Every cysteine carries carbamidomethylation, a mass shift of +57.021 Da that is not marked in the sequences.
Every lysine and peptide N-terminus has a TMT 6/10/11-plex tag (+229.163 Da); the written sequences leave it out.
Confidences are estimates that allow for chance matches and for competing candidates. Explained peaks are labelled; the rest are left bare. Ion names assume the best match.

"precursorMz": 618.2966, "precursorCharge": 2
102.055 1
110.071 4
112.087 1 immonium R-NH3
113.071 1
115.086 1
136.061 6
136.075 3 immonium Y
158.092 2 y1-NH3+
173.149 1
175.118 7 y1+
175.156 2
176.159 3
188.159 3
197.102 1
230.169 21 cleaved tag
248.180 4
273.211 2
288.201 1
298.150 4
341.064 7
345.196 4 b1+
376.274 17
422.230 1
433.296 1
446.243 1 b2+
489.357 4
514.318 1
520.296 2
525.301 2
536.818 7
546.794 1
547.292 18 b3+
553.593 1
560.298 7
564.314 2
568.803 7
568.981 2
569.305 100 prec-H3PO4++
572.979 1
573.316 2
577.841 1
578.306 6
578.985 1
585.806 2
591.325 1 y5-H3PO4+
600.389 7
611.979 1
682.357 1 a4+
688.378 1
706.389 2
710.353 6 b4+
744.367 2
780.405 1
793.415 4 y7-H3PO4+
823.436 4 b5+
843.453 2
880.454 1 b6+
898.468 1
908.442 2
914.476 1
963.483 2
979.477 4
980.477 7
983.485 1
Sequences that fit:
  DTTYIGT(ph)R (99%)
Modifications: phosphorylation on T7 | Calculated monoisotopic mass: 1234.5798 Da | Error: -0.9 ppm | Matched intensity: 55% | From protein: non-specific serine/threonine protein kinase (CA_C0404, Q97LZ6) | Protein positions: 187-194 | Protein's organism: Clostridium acetobutylicum | Order taken from the database: none

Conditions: The sample was obtained from Clostridium acetobutylicum. Conditions of this sample: medium: P2 fermentation medium. Peptides were generated by digestion with trypsin. Instrument used: Q Exactive. Fragmentation used: HCD.